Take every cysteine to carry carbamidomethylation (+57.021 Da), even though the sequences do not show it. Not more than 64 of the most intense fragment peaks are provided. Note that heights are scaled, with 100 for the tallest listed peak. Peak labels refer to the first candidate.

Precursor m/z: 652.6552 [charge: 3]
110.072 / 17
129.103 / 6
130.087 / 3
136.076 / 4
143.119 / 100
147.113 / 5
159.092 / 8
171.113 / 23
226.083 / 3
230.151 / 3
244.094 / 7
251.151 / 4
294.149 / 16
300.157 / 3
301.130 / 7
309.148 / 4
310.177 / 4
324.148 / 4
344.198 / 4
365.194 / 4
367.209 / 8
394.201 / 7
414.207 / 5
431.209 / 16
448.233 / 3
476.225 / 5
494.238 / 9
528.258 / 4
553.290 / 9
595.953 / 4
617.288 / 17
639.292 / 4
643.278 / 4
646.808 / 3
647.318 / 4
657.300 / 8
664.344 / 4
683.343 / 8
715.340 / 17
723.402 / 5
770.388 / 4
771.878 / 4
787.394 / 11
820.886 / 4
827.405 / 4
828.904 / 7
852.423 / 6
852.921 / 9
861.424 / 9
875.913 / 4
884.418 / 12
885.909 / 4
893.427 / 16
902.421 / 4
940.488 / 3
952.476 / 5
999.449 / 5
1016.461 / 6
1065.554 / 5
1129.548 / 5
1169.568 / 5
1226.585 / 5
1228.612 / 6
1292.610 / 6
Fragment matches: [(147.113, "y1"), (294.149, "y2"), (431.209, "y3"), (617.288, "y4"), (309.148, "y4^2"), (787.394, "y6"), (394.201, "y6^2"), (902.421, "y7"), (1016.461, "y8"), (1129.548, "y9"), (1292.610, "y10"), (646.808, "y10^2"), (715.340, "y11^2"), (771.878, "y12^2"), (828.904, "y13^2"), (893.427, "y14^2"), (595.953, "y14^3"), (171.113, "b2"), (300.157, "b3"), (664.344, "b6"), (827.405, "b7"), (414.207, "b7^2"), (940.488, "b8"), (1169.568, "b10"), (1226.585, "b11"), (129.103, "y1-H2O"), (130.087, "y1-NH3"), (230.151, "y2-CH4SO"), (367.209, "y3-CH4SO"), (553.290, "y4-CH4SO"), (884.418, "y7-H2O"), (1065.554, "y9-CH4SO"), (1228.612, "y10-CH4SO"), (683.343, "y11-CH4SO^2"), (861.424, "y14-CH4SO^2"), (647.318, "b6-NH3"), (143.119, "a2"), (226.083, "int(EN-H2O)"), (244.094, "int(EN)"), (251.151, "int(IH)"), (301.130, "int(HY)"), (324.148, "int(WH)"), (365.194, "int(NIH)"), (494.238, "int(ENIH)"), (528.258, "int(NIHY)"), (110.072, "imm(H)"), (136.076, "imm(Y)"), (159.092, "imm(W)")]
Candidates: {"GIENIHYLNDGLWHM(ox)K": "near certain"}
Modified residues: oxidation on M15
Chemical formula: C88H130N24O25S
Calculated monoisotopic mass: 1954.9360 Da
Precursor error: +4.0 ppm
Observed mass: 1954.944 Da

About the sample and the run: Sample organism: Homo sapiens. The technique used to fragment the peptides was HCD.